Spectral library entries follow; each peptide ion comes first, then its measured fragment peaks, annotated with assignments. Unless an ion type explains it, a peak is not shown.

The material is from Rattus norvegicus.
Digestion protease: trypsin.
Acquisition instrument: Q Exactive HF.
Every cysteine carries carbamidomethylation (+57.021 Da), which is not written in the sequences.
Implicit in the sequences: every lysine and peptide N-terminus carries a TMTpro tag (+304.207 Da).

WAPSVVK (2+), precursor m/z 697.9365
	(1394.87,100) prec
	(833.54,42) y5
	(562.33,28) b2
	(451.32,26) y1
	(491.29,23) b1
	(904.58,19) y6
	(305.21,12) whole tag
	(550.39,11) y2
	(463.30,9) a1
	(944.55,8) b6
	(845.48,8) b5
	(649.46,4) y3
	(827.48,4) b5-18
	(746.41,3) b4
	(817.49,3) a5
	(534.34,3) a2
	(736.49,3) y4
	(688.93,2) prec-18(2+)
P(correct): 0.99

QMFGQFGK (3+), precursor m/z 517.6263
	(120.08,100) immonium F
	(564.31,58) b2
	(508.34,57) y2
	(433.27,47) b1
	(655.41,26) y3
	(711.38,18) b3
	(768.40,16) b4
	(451.32,15) y1
	(896.46,14) b5
	(536.32,8) a2
	(683.39,7) a3
	(305.21,6) whole tag
	(868.47,6) a5
	(186.09,5) int(GQ)
	(405.28,4) a1
	(205.10,4) int(FG)
	(823.46,4) y5-17
	(766.44,3) y4-17
	(765.46,2) y4-18
	(177.10,2) int(FG-28)
	(840.49,2) y5
	(333.16,2) int(FGQ)
	(226.16,1) y1(2+)
P(correct): 0.99

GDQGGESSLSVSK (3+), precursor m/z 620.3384
	(538.35,100) y2
	(719.36,64) b5
	(848.41,56) b6
	(662.34,51) b4
	(724.45,50) y4
	(1004.46,43) b8-18
	(451.32,38) y1
	(605.32,34) b3
	(637.42,27) y3
	(935.44,21) b7
	(917.43,21) b7-18
	(1204.58,18) b10-18
	(1022.47,17) b8
	(477.26,15) b2
	(187.07,13) int(GE)
	(159.11,10) int(SV-28)
	(305.21,9) whole tag
	(702.34,8) b5-17
	(645.32,8) b4-17
	(270.14,7) int(SSL-18)
	(244.09,7) int(DQ)
	(820.41,7) a6
	(837.54,6) y5
	(173.13,5) int(SL-28)
	(201.12,4) int(SL)
	(187.11,3) int(SV)
	(907.44,3) a7
	(831.38,3) b6-17
	(706.44,3) y4-18
	(288.16,3) int(SSL)
P(correct): 0.99

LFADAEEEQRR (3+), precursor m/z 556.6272
	(1667.86,100) prec
	(917.44,90) y7
	(751.43,38) b4
	(175.12,30) y1
	(1233.55,22) y10-17
	(418.30,22) b1
	(565.37,20) b2
	(1250.57,20) y10
	(717.36,19) y5
	(120.08,17) immonium F
	(700.34,16) y5-17
	(1086.48,15) y9-17
	(900.42,14) y7-17
	(1015.44,12) y8-17
	(230.14,11) y3(2+)
	(588.32,11) y4
	(1032.47,11) y8
	(829.38,10) y6-17
	(1103.51,10) y9
	(636.40,9) b3
	(571.29,8) y4-17
	(822.47,8) b5
	(112.09,7) immonium R-17
	(442.25,6) y3-17
	(951.51,5) b6
	(459.28,5) y3
	(305.21,5) whole tag
	(173.09,3) int(AE-28)
	(390.30,3) a1
	(334.14,3) int(FAD)
	(201.09,3) int(AE)
P(correct): 0.99

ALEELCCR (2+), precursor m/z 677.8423
	(1354.68,100) prec
	(747.42,19) b4
	(608.26,11) y4
	(737.31,10) y5
	(175.12,8) y1
	(860.50,7) b5
	(979.43,7) y7
	(618.38,7) b3
	(376.25,6) b1
	(478.15,6) y3-17
	(318.12,5) y2-17
	(489.34,4) b2
	(866.35,4) y6
	(305.21,3) whole tag
	(335.15,3) y2
	(1020.53,3) b6
	(348.26,2) a1
	(158.09,2) y1-17
	(719.42,2) a4
	(495.18,2) y3
	(372.18,2) int(LEE)
	(112.09,2) immonium R-17
	(591.24,1) y4-17
	(992.54,1) a6
	(832.51,1) a5
P(correct): 0.99